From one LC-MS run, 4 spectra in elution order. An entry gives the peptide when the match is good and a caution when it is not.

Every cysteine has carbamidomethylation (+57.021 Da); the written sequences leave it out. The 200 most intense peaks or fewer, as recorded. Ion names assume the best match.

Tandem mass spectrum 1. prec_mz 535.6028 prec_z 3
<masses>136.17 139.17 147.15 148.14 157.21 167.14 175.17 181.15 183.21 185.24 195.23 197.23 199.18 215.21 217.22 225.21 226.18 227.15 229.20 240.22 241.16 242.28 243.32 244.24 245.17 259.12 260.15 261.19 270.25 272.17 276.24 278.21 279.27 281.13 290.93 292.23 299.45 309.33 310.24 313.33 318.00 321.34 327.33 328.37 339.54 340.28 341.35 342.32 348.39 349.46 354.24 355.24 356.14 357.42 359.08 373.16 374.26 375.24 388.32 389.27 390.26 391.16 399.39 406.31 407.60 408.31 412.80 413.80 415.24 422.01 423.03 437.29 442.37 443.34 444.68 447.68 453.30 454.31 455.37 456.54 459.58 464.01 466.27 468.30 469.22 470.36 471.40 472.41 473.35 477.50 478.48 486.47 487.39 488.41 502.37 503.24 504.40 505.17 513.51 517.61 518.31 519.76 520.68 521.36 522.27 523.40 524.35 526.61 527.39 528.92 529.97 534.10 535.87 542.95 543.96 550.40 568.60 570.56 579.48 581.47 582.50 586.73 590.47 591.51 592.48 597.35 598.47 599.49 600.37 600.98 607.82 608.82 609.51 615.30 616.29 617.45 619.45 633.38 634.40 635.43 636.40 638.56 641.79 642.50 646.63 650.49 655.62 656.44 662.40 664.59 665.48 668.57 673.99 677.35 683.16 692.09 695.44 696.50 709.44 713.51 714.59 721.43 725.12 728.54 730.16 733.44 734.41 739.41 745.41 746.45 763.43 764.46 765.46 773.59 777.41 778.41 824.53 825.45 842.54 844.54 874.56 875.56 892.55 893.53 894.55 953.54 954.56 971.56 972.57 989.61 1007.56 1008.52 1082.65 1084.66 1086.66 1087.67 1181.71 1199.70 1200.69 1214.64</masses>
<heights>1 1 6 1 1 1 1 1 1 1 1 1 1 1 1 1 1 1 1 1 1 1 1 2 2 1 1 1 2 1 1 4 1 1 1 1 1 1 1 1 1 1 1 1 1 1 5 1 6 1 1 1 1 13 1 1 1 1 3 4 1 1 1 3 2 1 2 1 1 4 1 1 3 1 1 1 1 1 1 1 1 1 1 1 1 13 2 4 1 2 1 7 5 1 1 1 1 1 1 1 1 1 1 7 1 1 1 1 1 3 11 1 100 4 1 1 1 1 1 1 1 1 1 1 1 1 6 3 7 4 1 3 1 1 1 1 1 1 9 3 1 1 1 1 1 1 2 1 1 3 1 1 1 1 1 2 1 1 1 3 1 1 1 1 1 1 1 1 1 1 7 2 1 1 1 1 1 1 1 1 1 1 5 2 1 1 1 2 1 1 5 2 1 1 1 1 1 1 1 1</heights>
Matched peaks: 147.15 [y1]; 278.21 [y2]; 406.31 [y3]; 521.36 [y4]; 634.40 [y5]; 763.43 [y6]; 892.55 [y7]; 1007.56 [y8]; 568.60 [y9 2+]; 157.21 [b1]; 270.25 [b2]; 341.35 [b3]; 470.36 [b4]; 598.47 [b5]; 713.51 [b6]; 357.42 [b6 2+]; 842.54 [b7]; 422.01 [b7 2+]; 971.56 [b8]; 486.47 [b8 2+]; 1084.66 [b9]; 542.95 [b9 2+]; 1199.70 [b10]; 600.37 [b10 2+]; 664.59 [b11 2+]; 730.16 [b12 2+]; 388.32 [y3-H2O]; 389.27 [y3-NH3]; 745.41 [y6-H2O]; 348.39 [b6-H2O 2+]; 824.53 [b7-H2O]; 412.80 [b7-H2O 2+]; 477.50 [b8-H2O 2+]; 591.51 [b10-H2O 2+]; 655.62 [b11-H2O 2+]; 242.28 [a2]; 313.33 [a3]; 442.37 [a4]; 529.97 [precursor-H2O 3+]; 390.26 [y3-NH3 13C]; 471.40 [b4 13C]; 522.27 [y4 13C]; 599.49 [b5 13C]; 635.43 [y5 13C]; 714.59 [b6 13C]; 746.45 [y6-H2O 13C]; 764.46 [y6 13C]; 825.45 [b7-H2O 13C]; 893.53 [y7 13C]; 972.57 [b8 13C]; 1008.52 [y8 13C]; 1200.69 [b10 13C]
Candidate: (fo)-KIAEKDEEIDQMK
Reliability: 85%
Also possible: none of these, 15%
Modifications: formylation on the N-terminus
Chemical formula: C67H113N17O26S
Monoisotopic mass: 1603.7763 Da
Intensity explained: 45%
Bonds covered: 12 of 12
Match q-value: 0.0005

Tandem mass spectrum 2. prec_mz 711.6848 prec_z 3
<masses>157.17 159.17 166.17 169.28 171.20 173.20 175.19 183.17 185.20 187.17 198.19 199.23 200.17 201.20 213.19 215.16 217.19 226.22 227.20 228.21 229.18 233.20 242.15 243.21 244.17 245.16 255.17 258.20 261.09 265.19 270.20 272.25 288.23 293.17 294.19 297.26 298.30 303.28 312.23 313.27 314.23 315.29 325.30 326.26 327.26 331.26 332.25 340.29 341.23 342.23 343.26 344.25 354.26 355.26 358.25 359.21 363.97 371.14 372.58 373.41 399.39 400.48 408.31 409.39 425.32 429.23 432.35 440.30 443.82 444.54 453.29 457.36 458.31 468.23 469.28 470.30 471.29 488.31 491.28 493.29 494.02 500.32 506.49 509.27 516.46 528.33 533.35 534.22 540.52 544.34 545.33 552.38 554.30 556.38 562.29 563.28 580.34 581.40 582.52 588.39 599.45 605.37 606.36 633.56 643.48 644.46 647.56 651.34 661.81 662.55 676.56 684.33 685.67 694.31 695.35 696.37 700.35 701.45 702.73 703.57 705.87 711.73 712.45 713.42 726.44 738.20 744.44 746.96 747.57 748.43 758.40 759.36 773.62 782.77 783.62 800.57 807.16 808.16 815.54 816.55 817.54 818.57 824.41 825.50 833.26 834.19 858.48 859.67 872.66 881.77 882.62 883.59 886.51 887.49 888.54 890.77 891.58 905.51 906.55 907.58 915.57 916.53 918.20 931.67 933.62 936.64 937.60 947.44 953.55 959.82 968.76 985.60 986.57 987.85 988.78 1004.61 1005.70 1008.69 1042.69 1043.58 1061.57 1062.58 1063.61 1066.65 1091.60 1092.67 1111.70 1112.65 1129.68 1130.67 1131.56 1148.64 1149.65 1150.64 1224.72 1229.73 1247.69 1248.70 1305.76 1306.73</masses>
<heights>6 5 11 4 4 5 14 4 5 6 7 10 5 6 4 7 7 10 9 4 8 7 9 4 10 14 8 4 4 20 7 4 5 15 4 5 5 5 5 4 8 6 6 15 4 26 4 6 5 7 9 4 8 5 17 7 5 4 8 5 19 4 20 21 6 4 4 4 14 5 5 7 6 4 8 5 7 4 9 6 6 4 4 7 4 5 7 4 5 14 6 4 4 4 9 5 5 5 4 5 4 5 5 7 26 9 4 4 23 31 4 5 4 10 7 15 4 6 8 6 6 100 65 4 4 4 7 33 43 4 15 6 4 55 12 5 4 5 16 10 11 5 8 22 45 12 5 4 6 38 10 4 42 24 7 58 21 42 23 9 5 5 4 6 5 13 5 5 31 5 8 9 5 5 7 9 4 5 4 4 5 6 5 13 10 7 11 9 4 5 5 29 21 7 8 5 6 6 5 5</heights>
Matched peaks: no ion series assigned
Candidate: not identified

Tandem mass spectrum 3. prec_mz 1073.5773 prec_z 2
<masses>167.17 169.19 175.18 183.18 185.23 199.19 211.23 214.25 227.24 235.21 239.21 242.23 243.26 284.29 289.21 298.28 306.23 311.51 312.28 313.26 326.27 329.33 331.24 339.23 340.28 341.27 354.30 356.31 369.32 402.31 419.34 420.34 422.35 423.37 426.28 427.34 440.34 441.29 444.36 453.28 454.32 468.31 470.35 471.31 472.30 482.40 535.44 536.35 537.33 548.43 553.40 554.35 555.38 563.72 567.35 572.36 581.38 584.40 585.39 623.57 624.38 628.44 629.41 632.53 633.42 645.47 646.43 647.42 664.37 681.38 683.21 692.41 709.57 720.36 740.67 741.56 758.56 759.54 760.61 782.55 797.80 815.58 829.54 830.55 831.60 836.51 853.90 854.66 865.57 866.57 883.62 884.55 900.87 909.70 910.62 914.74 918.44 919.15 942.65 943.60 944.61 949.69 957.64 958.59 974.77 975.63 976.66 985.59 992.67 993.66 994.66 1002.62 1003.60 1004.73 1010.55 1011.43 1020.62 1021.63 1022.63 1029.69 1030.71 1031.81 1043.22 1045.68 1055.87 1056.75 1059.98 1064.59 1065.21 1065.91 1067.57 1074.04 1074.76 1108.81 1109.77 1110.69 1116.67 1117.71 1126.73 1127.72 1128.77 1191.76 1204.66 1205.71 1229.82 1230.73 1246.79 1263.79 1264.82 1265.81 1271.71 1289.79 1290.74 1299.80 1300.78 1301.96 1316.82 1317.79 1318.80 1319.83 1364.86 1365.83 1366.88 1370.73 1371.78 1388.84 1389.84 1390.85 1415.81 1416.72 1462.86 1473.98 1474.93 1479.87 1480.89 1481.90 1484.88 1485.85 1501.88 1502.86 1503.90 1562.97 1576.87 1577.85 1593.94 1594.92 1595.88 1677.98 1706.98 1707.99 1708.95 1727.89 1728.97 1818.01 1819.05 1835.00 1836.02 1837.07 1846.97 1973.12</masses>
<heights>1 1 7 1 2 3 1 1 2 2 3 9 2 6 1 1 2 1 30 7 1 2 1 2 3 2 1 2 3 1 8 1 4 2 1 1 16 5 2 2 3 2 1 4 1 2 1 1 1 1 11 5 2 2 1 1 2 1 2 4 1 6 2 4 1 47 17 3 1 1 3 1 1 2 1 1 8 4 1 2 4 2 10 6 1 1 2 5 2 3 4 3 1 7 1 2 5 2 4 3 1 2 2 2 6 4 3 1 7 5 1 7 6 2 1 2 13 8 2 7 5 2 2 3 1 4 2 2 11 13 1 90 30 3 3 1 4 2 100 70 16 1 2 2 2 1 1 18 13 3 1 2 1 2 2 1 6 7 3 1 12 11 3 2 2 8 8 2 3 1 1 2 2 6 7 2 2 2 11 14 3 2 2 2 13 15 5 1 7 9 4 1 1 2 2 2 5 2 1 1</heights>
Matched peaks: 175.18 [y1]; 306.23 [y2]; 419.34 [y3]; 645.47 [y5]; 758.56 [y6]; 829.54 [y7]; 942.65 [y8]; 1029.69 [y9]; 1126.73 [y10]; 1263.79 [y11]; 632.53 [y11 2+]; 1364.86 [y12]; 1479.87 [y13]; 1593.94 [y14]; 1706.98 [y15]; 1835.00 [y16]; 974.77 [y17 2+]; 199.19 [b2]; 312.28 [b3]; 440.34 [b4]; 553.40 [b5]; 782.55 [b7]; 883.62 [b8]; 1020.62 [b9]; 1317.79 [b12]; 1388.84 [b13]; 1501.88 [b14]; 628.44 [y5-NH3]; 1108.81 [y10-H2O]; 1576.87 [y14-NH3]; 422.35 [b4-H2O]; 866.57 [b8-NH3]; 1002.62 [b9-H2O]; 284.29 [a3]; 1289.79 [a12]; 420.34 [y3 13C]; 441.29 [b4 13C]; 554.35 [b5 13C]; 629.41 [y5-NH3 13C]; 646.43 [y5 13C]; 759.54 [y6 13C]; 830.55 [y7 13C]; 884.55 [b8 13C]; 943.60 [y8 13C]; 1021.63 [b9 13C]; 1030.71 [y9 13C]; 1127.72 [y10 13C]; 1264.82 [y11 13C]; 1318.80 [b12 13C]; 1365.83 [y12 13C]; 1389.84 [b13 13C]; 1480.89 [y13 13C]; 1577.85 [y14-NH3 13C]; 1594.92 [y14 13C]
Candidate: (fo)-VAIQLNDTHPSLAIPELMR
Reliability: 85%
Also possible: none of these, 15%
Modifications: formylation on the N-terminus
Chemical formula: C94H156N26O29S
Monoisotopic mass: 2145.1252 Da
Intensity explained: 55%
Bonds covered: 16 of 18
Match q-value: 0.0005

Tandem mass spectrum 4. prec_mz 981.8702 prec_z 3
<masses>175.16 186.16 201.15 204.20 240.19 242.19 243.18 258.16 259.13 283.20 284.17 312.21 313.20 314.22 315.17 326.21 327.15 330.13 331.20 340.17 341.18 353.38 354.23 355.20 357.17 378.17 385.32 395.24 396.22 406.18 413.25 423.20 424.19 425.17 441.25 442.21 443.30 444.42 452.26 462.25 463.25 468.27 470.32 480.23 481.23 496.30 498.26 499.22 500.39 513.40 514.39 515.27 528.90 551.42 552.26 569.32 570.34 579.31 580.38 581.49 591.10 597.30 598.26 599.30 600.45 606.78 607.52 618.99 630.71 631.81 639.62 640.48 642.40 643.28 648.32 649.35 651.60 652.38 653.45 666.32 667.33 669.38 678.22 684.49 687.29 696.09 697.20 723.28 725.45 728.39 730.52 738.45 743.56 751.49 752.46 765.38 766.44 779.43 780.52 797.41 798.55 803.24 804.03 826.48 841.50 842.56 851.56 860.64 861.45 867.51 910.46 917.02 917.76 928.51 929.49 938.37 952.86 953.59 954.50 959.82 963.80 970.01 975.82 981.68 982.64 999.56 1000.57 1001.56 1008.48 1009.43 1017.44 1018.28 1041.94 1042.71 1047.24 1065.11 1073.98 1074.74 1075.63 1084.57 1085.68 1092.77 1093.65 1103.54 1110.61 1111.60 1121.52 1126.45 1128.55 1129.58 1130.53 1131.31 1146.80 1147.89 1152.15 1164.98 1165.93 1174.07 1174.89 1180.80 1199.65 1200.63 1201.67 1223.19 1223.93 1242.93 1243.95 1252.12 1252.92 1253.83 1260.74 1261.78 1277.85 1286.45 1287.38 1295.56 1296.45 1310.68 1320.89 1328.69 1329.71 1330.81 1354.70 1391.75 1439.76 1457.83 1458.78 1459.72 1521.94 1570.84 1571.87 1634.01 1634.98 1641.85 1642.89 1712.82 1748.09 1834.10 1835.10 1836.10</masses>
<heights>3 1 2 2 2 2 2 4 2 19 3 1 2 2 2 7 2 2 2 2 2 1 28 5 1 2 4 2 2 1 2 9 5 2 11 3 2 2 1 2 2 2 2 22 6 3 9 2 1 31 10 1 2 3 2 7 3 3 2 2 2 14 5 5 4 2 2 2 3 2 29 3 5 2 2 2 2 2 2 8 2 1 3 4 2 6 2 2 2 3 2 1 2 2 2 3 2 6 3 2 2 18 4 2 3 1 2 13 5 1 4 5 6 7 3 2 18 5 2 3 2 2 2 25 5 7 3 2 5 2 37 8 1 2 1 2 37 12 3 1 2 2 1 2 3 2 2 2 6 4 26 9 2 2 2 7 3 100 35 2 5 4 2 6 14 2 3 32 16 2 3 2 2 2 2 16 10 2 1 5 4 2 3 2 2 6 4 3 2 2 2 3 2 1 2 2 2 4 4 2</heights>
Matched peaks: 175.16 [y1]; 385.32 [y3]; 513.40 [y4]; 1180.80 [y10]; 639.62 [y11 2+]; 803.24 [y14 2+]; 860.64 [y15 2+]; 917.02 [y16 2+]; 952.86 [y17 2+]; 1017.44 [y18 2+]; 1073.98 [y19 2+]; 1130.53 [y20 2+]; 1174.07 [y21 2+]; 1223.19 [y22 2+]; 1252.12 [y23 2+]; 1295.56 [y24 2+]; 1328.69 [b26 2+]; 1260.74 [y11-NH3]; 514.39 [y4 13C]; 1261.78 [y11-NH3 13C]
Candidate: EGN(-nh3)ASGVSLLEALDTILPPTRPTDKPLR
Reliability: 55%
Also possible: none of these, 45%

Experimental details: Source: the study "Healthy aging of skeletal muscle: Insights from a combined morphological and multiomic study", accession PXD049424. Derived from Homo sapiens. Recorded for this sample: material: skeletal muscle biopsy; clinical group: healthy (no neuromuscular disorder); extract: whole tissue protein lysate, tryptic digest. Protein digestion was performed with trypsin. The instrument in this experiment was Orbitrap Fusion Lumos; ions were fragmented by HCD. Low-resolution MS/MS; allow 0.5 m/z on fragment masses.